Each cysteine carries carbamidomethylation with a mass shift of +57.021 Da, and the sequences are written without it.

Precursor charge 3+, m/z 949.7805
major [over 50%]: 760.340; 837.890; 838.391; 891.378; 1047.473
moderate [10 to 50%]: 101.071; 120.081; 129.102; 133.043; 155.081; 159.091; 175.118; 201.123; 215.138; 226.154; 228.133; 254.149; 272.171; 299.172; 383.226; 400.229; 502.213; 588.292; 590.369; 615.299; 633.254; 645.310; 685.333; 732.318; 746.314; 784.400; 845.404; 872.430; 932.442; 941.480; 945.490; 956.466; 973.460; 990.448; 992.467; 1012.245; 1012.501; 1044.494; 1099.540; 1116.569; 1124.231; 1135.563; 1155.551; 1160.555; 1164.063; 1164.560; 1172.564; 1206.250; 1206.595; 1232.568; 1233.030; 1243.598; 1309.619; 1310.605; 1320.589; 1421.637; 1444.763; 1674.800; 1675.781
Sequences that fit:
#1 ISGEDLMVQAQPGVTCLGVMN[Deamidated]GGMQPR with an M+1 precursor (0.90)
Formula: C117H196N34O40S4 | Backbone bonds with an ion: 19 of 26 | Order taken from the database: I1-S2, G3-D5, M7-V8, P12-V14, G23-M24
Fragment annotation: Q immonium (101.071), C(cam) immonium (133.043), int. PG (155.081), y1 (175.118), b2 (201.123), int. VQ (228.133), int. PGV (254.149), y2 (272.171), int. VQA (299.172), y3 (400.229), b5 (502.213), y5 (588.292), b6 (615.299), y6 (645.310), y7 (760.340), y16++ (837.890), y16++ iso1 (838.391), b8 (845.404), y8 (891.378), b9 (973.460), y9 (990.448), y19-H2O++ (992.467), b10 (1044.494), y10 (1047.473), y11 (1160.555), y22-H2O++ (1164.063), y22-NH3++ (1164.560), b11 (1172.564), b13-NH3 (1309.619), y12 (1320.589), y13 (1421.637)

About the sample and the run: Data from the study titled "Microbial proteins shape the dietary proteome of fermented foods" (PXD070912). Sample conditions: material: tempeh; extract: SDS lysate, S-Trap tryptic peptides. Proteolytic enzyme: trypsin. The instrument in this experiment was Orbitrap Exploris 480; ions were fragmented by HCD.